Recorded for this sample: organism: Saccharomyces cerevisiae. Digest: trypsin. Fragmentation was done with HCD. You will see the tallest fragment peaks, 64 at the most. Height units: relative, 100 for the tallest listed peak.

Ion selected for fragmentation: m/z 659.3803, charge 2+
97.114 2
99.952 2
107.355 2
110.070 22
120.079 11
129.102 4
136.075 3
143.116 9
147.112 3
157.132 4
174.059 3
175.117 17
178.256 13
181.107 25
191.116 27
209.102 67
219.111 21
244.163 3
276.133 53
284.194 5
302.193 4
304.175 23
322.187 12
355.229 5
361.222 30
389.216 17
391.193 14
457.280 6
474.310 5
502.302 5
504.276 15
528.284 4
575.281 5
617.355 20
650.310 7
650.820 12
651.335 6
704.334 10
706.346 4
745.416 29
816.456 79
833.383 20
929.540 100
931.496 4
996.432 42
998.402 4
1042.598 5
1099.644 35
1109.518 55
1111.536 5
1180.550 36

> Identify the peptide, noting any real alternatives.
AFGILAQLITDR, 99%

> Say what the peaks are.
120.079: immonium F
175.117: y1
191.116: a2
219.111: b2
276.133: b3
284.194: internal-GIL
361.222: a4
389.216: b4
391.193: y3
502.302: b5
504.276: y4
617.355: y5
745.416: y6
816.456: y7
929.540: y8
1099.644: y10